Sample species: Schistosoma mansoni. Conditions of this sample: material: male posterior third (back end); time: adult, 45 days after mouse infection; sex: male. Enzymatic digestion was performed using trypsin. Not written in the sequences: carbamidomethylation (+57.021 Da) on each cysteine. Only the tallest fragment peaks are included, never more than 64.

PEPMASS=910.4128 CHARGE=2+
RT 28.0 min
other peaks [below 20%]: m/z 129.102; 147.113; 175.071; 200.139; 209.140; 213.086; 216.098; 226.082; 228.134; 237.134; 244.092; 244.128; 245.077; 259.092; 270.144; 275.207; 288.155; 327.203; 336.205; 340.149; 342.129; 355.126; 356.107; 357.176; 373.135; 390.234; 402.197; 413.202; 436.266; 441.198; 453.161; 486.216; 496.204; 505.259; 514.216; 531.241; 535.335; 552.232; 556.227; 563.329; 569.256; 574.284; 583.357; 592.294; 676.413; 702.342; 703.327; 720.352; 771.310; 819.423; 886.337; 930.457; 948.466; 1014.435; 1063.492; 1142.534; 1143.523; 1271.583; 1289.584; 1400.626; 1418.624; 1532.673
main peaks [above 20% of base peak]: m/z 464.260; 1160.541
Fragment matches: 147.113 = y1 | 275.207 = y2 | 390.234 = y3 | 505.259 = y4 | 592.294 = y5 | 720.352 = y6 | 819.423 = y7 | 948.466 = y8 | 1063.492 = y9 | 1160.541 = y10 | 1289.584 = y11 | 1418.624 = y12 | 1532.673 = y13 | 175.071 = b2 | 288.155 = b3 | 402.197 = b4 | 531.241 = b5 | 129.102 = y1-H2O | 574.284 = y5-H2O | 702.342 = y6-H2O | 703.327 = y6-NH3 | 930.457 = y8-H2O | 1142.534 = y10-H2O | 1143.523 = y10-NH3 | 1271.583 = y11-H2O | 1400.626 = y12-H2O | 270.144 = b3-H2O | 514.216 = b5-NH3 | 200.139 = internal-LN-CO | 213.086 = internal-PD | 216.098 = internal-QS | 226.082 = internal-NE-H2O | 228.134 = internal-LN | 244.092 = internal-NE | 244.128 = internal-DK | 245.077 = internal-DE | 259.092 = internal-EE | 342.129 = internal-EPD | 355.126 = internal-NEE-H2O | 357.176 = internal-LNE | 373.135 = internal-NEE | 441.198 = internal-PDEV | 486.216 = internal-LNEE | 569.256 = internal-PDEVQ
Candidate: SSLNEEPDEVQSDDKK
Confidence: 99%
PTMs: none | Chemical formula: C73H118N20O34 | Theoretical neutral mass: 1818.8119 Da | Intensity explained: 76% | Cleavages seen: 14 of 15 | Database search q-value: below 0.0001